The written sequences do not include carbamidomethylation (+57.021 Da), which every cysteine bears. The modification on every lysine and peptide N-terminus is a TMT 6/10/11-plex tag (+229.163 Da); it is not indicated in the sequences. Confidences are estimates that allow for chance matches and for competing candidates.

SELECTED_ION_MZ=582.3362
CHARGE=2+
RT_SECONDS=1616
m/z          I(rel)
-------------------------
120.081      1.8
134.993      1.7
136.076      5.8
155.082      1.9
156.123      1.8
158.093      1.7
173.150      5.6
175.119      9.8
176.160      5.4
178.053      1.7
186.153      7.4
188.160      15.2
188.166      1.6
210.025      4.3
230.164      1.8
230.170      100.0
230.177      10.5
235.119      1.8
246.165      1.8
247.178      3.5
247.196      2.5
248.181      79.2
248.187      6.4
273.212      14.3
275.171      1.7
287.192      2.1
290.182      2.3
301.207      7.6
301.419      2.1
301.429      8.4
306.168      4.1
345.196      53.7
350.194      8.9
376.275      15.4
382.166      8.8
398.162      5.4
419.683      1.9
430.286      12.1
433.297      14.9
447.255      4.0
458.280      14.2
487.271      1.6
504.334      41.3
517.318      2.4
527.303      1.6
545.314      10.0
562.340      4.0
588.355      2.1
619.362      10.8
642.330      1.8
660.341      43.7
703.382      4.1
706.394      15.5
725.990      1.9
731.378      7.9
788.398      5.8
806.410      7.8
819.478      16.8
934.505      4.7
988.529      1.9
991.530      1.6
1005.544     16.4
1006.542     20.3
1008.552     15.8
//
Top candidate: DLSDAGK
Match probability: 99%
Elemental formula: C44[13C]8H88N10[15N]2O17
Calculated mass: 1162.6599 Da
Precursor mass error: -1.8 ppm
Explained intensity: 54%
Cleavages seen: 6 of 6
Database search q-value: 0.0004
From protein: IQ motif and SEC7 domain-containing protein 2 (Iqsec2, Q5DU25)
Stretches of unproven order: none
Peaks accounted for:
  230.170 whole tag
  345.196 b1
  376.275 y1
  430.286 a2
  433.297 y2
  458.280 b2
  504.334 y3
  517.318 a3
  527.303 b3-H2O
  545.314 b3
  619.362 y4
  642.330 b4-H2O
  660.341 b4
  703.382 a5
  706.394 y5
  731.378 b5
  788.398 b6
  819.478 y6

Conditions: The sample derives from Mus musculus. Enzyme used for proteolysis: trypsin. Recorded with HCD fragmentation (instrument: Q Exactive HF).